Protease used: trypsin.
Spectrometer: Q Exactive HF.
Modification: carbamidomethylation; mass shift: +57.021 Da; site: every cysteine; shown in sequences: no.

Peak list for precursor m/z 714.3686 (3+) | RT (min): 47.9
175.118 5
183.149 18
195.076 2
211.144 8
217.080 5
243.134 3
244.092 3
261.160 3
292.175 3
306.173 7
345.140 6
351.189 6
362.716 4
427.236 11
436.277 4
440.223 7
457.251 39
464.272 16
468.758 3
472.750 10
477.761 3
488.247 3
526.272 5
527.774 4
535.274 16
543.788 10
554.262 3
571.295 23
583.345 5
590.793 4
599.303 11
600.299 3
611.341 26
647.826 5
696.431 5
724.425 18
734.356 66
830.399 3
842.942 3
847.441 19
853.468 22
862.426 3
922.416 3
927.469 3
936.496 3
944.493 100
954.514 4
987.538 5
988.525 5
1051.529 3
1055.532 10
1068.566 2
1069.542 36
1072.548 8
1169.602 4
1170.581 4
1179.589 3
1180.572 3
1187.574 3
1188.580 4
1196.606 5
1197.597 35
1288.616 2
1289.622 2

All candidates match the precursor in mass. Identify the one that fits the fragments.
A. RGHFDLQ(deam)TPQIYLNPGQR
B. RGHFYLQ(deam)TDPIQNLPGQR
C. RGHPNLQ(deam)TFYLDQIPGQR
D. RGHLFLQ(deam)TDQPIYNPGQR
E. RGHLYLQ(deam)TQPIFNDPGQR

Candidate D.

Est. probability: 99%
Peak assignments:
175.118: y1
183.149: int(PI-CO)
211.144: int(PI)
217.080: int(TD)
243.134: int(LQ(deam))
244.092: int(DQ)
261.160: int(LF)
306.173: b5++
345.140: int(TDQ)
351.189: b3
362.716: b6++
427.236: b7++
436.277: a4
440.223: y4-NH3
457.251: y4
464.272: b4
468.758: b8-H2O++
472.750: y8++
477.761: b8++
488.247: int(PIYN)
526.272: b9-H2O++
535.274: b9++
554.262: y5-NH3
571.295: y5
583.345: a5
590.793: b10-NH3++
599.303: b10++
611.341: b5
647.826: b11++
696.431: a6
724.425: b6
734.356: y6
847.441: y7
853.468: b7
927.469: y8-NH3
936.496: b8-H2O
944.493: y8
954.514: b8
1051.529: b9-H2O
1055.532: y9-NH3
1069.542: b9
1072.548: y9
1169.602: a10
1179.589: b10-H2O
1180.572: b10-NH3
1187.574: y10
1188.580: y10 isotope
1197.597: b10
1288.616: y11
1289.622: y11 isotope